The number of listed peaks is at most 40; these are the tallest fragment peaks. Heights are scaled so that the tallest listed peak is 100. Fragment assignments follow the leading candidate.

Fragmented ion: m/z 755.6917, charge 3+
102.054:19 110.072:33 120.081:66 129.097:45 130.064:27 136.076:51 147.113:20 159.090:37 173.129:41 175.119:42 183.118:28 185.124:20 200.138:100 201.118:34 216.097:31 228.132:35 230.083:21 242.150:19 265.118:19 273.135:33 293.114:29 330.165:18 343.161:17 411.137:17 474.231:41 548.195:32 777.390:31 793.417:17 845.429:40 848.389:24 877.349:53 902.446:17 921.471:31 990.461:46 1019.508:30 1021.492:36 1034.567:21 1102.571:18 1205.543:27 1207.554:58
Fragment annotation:
147.113 y_1
411.137 y_3
548.195 y_4
877.349 y_7
1205.543 y_10
848.389 y_14^2
228.132 b_2
343.161 b_3
200.138 a_2
330.165 internal LSE
102.054 Imm-E
110.072 Imm-H
120.081 Imm-F
Peptide matches:
* NLDNIKNTFSQLSELHC[Methylthio]DK [fairly confident, 90%]
Precursor mass error: -1.4 ppm
Matched intensity: 35%
Bond coverage: 8 of 18
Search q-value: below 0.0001
Stretches of unproven order: N1-L2, N4-I5, K6-F9, S10-L12, S13-L15, C17-D18

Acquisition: The specimen is from Gallus gallus. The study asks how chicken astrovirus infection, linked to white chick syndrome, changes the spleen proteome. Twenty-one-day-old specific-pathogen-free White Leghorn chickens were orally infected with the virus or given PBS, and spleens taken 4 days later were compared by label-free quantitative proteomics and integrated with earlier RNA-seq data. Recorded for this sample: strain: specific-pathogen-free White Leghorn; material: spleen; time: 4 days post-infection. enzyme=trypsin. The mass spectrometer was Q Exactive.